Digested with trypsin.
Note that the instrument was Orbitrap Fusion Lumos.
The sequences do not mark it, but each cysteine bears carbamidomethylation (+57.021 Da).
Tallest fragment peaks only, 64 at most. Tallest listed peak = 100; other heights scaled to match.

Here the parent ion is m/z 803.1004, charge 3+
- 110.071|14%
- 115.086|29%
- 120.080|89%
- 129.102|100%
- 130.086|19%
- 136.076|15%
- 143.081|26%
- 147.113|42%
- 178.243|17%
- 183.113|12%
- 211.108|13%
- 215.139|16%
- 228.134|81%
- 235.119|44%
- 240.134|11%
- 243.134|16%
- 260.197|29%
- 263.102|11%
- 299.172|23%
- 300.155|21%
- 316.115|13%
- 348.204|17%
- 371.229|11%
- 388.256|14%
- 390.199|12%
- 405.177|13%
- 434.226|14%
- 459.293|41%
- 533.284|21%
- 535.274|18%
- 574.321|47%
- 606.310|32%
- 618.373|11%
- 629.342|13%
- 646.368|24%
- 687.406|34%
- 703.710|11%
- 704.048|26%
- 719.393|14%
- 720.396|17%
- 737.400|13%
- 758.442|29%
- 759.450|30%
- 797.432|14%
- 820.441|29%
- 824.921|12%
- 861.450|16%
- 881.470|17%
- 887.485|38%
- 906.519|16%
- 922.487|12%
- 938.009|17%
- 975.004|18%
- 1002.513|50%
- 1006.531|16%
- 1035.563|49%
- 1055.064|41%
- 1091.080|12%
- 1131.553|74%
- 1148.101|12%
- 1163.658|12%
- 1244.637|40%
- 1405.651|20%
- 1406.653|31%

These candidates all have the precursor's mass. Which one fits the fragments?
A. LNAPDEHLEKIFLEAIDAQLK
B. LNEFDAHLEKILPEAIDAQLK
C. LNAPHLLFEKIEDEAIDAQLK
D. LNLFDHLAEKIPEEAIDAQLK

Option: C; peptide: LNAPHLLFEKIEDEAIDAQLK. b and y ion matches: 13 for A, 10 for B, 25 for C and 10 for D.

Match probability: 0.99
Marked peaks: 147.113 [y(1)], 260.197 [y(2)], 388.256 [y(3)], 459.293 [y(4)], 574.321 [y(5)], 687.406 [y(6)], 758.442 [y(7)], 887.485 [y(8)], 1002.513 [y(9)], 1131.553 [y(10)], 1244.637 [y(11)], 824.921 [y(14)++], 881.470 [y(15)++], 938.009 [y(16)++], 1006.531 [y(17)++], 1055.064 [y(18)++], 703.710 [y(18)+++], 228.134 [b(2)], 299.172 [b(3)], 533.284 [b(5)], 646.368 [b(6)], 759.450 [b(7)], 906.519 [b(8)], 1035.563 [b(9)], 1163.658 [b(10)], 975.004 [b(17)++], 129.102 [y(1)-H2O], 130.086 [y(1)-NH3], 371.229 [y(3)-NH3], 211.108 [b(2)-NH3], 629.342 [b(6)-NH3], 618.373 [a(6)], 797.432 [parent-NH3+++], 215.139 [internal IE-CO], 235.119 [internal PH], 243.134 [internal IE], 300.155 [internal AID], 316.115 [internal DEA], 348.204 [internal PHL], 737.400 [internal PHLLFE], 110.071 [imm. H], 120.080 [imm. F], 704.048 [y(18)+++ isotope]